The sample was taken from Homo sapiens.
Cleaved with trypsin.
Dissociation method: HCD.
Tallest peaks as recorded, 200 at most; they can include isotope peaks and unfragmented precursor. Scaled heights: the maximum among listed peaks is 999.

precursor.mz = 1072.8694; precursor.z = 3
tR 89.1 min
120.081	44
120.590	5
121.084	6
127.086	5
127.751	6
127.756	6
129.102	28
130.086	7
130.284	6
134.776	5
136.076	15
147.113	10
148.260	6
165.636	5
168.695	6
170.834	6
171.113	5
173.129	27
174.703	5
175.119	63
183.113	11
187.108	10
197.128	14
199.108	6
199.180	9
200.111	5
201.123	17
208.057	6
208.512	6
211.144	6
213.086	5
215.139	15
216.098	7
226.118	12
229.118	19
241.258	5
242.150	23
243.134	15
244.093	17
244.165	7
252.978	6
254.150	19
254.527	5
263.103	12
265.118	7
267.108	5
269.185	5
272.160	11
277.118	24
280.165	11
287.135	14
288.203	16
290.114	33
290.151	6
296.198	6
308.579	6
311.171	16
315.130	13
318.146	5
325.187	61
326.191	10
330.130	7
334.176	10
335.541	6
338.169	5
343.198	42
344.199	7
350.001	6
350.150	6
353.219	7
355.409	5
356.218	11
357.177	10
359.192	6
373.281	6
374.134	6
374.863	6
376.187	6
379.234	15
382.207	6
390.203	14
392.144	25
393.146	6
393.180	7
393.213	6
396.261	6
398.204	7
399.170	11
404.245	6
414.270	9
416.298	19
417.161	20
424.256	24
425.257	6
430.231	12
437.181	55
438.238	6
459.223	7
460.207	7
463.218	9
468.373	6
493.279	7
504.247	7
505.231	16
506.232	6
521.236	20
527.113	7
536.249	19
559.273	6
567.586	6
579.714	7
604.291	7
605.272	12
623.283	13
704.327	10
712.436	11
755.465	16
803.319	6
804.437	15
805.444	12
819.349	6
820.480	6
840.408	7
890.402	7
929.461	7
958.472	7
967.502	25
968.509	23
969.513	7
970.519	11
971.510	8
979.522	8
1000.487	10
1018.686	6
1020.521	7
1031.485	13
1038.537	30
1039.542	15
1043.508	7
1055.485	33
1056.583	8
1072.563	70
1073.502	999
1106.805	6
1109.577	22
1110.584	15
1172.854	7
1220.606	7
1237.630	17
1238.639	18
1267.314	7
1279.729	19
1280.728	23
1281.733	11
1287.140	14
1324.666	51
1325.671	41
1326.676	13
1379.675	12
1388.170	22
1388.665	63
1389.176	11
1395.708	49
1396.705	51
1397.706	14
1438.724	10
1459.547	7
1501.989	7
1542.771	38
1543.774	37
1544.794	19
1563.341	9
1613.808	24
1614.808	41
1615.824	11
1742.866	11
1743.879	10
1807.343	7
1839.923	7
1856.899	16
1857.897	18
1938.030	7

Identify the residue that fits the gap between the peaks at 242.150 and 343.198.
Peak-to-peak difference 101.048; matches threonine (T), residue mass 101.048.

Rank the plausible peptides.
AGLTVSDVDIFEINEAFASQAAYC(cam)VEKLR
Posterior probability: 99%

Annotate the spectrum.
[(120.081, "imm. F"), (121.084, "imm. F M+1"), (136.076, "imm. Y"), (175.119, "y1"), (242.150, "b3"), (254.150, "int. GLT-H2O"), (272.160, "int. GLT"), (287.135, "int. ASQ"), (288.203, "y2"), (290.151, "int. AFA"), (315.130, "int. NEA"), (325.187, "b4-H2O"), (326.191, "b4-H2O M+1"), (330.130, "int. DVD"), (343.198, "b4"), (344.199, "b4 M+1"), (357.177, "int. EIN"), (376.187, "int. DIF"), (390.203, "int. IFE"), (416.298, "y3"), (417.161, "int. SDVD"), (424.256, "b5-H2O"), (425.257, "b5-H2O M+1"), (504.247, "int. FEIN"), (505.231, "int. DIFE"), (506.232, "int. DIFE M+1"), (804.437, "y6"), (805.444, "y6 M+1"), (840.408, "b9-H2O"), (967.502, "y7"), (968.509, "y7 M+1"), (969.513, "y7 M+2"), (971.510, "b10"), (1020.521, "y8-H2O"), (1038.537, "y8"), (1039.542, "y8 M+1"), (1109.577, "y9"), (1110.584, "y9 M+1"), (1220.606, "y10-NH3"), (1237.630, "y10"), (1238.639, "y10 M+1"), (1287.140, "y22++"), (1324.666, "y11"), (1325.671, "y11 M+1"), (1326.676, "y11 M+2"), (1388.170, "y24++"), (1388.665, "y24++ M+1"), (1389.176, "y24++ M+2"), (1395.708, "y12"), (1396.705, "y12 M+1"), (1397.706, "y12 M+2"), (1542.771, "y13"), (1543.774, "y13 M+1"), (1613.808, "y14"), (1614.808, "y14 M+1"), (1615.824, "y14 M+2"), (1742.866, "y15"), (1743.879, "y15 M+1"), (1856.899, "y16"), (1857.897, "y16 M+1")]

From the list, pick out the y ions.
y1, y2, y3, y6, y7, y8, y9, y10, y11, y12, y13, y14, y15, y16, y22 and y24.